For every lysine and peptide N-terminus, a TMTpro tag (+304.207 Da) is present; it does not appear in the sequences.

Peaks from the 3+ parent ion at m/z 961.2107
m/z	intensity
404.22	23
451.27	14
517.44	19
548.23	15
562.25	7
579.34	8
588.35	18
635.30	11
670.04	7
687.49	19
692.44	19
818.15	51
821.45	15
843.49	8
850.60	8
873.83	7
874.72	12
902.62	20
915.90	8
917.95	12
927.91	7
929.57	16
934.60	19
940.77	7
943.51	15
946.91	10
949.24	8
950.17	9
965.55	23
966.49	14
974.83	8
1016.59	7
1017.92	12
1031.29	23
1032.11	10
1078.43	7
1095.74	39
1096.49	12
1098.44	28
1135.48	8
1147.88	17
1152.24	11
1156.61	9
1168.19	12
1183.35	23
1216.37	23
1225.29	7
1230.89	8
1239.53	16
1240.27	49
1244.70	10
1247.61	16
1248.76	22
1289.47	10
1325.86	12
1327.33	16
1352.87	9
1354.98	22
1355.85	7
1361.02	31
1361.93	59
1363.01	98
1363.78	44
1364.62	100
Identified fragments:
451.27  y1 +K
579.34  y2 +Q
692.44  y3 +I
821.45  y4 +E
934.60  y5 +L
873.83  y13 2+
902.62  y14 2+ +G
1016.59  y16 2+ +DL
1098.44  y17 2+ +Y
1147.88  y18 2+ +V
1183.35  y19 2+ +A
1239.53  y20 2+ +I
404.22  b1 +V
517.44  b2 +I
588.35  b3 +A
687.49  b4 +V
850.60  b5 +Y
965.55  b6 +D
818.15  b13 2+
874.72  b14 2+ +I
917.95  b15 2+ +S
974.83  b16 2+ +I
1031.29  b17 2+ +L
1095.74  b18 2+ +E
1152.24  b19 2+ +I
1216.37  b20 2+ +Q
562.25  y2-NH3
950.17  y15-H2O 2+
966.49  b6 M+1
Call: VIAVYDLGGGTFDISILEIQK and a sodium ion in place of a proton (+21.982 Da), position not fixed by the fragments, probability 90%
From protein: Stress-70 protein, mitochondrial (Hspa9, P38647)
Neutral mass: 2880.610 Da

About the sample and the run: The sample originates from Mus musculus. Experimental condition: strain: E14 embryonic stem cells, DPY30-mAID; material: cells; extract: immunoprecipitate; mixed conditions: vehicle (DMSO) 0 h and auxin 8 h; anti-RNA polymerase II and IgG control pull-downs. Proteolysis was carried out with trypsin. The measurements used Orbitrap Fusion Lumos as the mass spectrometer and CID for fragmentation. Expect fragment mass errors of up to 0.5 m/z.